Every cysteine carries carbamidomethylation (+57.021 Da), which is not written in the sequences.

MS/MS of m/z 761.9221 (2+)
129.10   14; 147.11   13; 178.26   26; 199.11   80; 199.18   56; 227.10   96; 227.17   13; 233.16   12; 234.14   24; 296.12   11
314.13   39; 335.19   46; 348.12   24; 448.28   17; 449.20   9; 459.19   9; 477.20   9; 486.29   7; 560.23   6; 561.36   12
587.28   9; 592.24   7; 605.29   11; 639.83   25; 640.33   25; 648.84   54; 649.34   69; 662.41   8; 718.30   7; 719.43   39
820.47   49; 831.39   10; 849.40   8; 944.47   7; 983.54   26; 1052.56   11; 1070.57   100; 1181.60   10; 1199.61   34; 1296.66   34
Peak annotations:
  147.11 y1
  234.14 y2
  335.19 y3
  448.28 y4
  561.36 y5
  662.41 y6
  719.43 y7
  820.47 y8
  983.54 y9
  1070.57 y10
  1199.61 y11
  1296.66 y12
  648.84 y12^2
  227.17 b2
  129.10 y1-H2O
  1052.56 y10-H2O
  1181.60 y11-H2O
  639.83 y12-H2O^2
  944.47 b9-H2O
  199.18 a2
  199.11 int(PE-CO)
  227.10 int(PE)
  296.12 int(PES-H2O)
  314.13 int(PES)
  477.20 int(PESY)
  640.33 y12-H2O^2 13C
  649.34 y12^2 13C
Peptide: LLPESYTGTLITSK
Estimated confidence: 0.99
Also possible: none close
Elemental formula: C69H115N15O23
Error: +0.4 ppm
Backbone bonds with an ion: 12 of 13
Neutral mass: 1521.830 Da
Residues whose order the peaks leave open: none

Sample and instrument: The digestion used trypsin. Acquisition details: instrument Orbitrap Fusion Lumos, fragmentation HCD.